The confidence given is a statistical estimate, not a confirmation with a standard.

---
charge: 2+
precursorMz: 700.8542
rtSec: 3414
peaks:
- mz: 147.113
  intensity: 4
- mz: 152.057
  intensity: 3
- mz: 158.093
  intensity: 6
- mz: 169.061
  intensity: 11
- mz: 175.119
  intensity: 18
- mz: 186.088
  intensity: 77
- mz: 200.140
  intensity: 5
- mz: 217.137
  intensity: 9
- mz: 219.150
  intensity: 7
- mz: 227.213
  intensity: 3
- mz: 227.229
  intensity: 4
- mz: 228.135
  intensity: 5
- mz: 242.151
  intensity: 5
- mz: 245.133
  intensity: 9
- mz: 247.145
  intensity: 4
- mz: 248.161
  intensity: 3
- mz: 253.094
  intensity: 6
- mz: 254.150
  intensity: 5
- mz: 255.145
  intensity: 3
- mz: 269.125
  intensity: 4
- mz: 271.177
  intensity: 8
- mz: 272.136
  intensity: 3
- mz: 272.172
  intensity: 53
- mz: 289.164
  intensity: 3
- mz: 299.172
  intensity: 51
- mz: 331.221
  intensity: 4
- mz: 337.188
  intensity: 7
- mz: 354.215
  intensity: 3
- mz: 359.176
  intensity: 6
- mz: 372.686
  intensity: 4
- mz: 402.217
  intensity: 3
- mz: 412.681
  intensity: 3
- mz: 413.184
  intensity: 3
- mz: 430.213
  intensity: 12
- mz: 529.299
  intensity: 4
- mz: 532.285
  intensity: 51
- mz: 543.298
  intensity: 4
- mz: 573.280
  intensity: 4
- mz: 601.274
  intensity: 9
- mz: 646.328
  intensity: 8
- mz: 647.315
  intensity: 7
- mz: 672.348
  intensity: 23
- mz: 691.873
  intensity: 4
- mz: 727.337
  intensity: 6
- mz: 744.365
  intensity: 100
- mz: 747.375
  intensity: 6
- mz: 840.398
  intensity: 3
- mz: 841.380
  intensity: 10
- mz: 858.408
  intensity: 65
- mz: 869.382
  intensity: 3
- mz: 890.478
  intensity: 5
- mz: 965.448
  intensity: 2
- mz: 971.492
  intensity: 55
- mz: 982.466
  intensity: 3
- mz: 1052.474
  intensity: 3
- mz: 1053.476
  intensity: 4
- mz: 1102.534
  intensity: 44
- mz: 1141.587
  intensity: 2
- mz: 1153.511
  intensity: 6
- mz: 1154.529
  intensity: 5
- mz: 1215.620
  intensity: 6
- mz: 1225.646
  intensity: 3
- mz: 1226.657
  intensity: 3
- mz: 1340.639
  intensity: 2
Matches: {"ANIMLNPDGSVNR": "99%"}
Molecular formula: C57H97N19O20S
Error: +4.3 ppm
Matched intensity: 73%
Bonds covered: 9 of 12
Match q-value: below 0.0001
Species: Danio rerio
Neutral mass: 1399.694 Da
Ion assignments:
a2: 158.093
b2-17: 169.061
y1: 175.119
b2: 186.088
int(NI-28): 200.140
int(IM-28): 217.137
int(NI): 228.135
int(IM): 245.133
a3: 271.177
y2-17: 272.136
y2: 289.164
b3: 299.172
int(NIM): 359.176
y7^2: 372.686
a4: 402.217
b4-17: 413.184
b4: 430.213
y5: 532.285
b5: 543.298
y6: 647.315
y7-17: 727.337
y7: 744.365
y8-18: 840.398
y8-17: 841.380
y8: 858.408
y9: 971.492
y10: 1102.534
y11: 1215.620

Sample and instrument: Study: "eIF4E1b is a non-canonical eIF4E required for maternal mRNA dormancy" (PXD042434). The sample comes from Danio rerio. The proteins had been digested by trypsin. How were the ions fragmented? By HCD.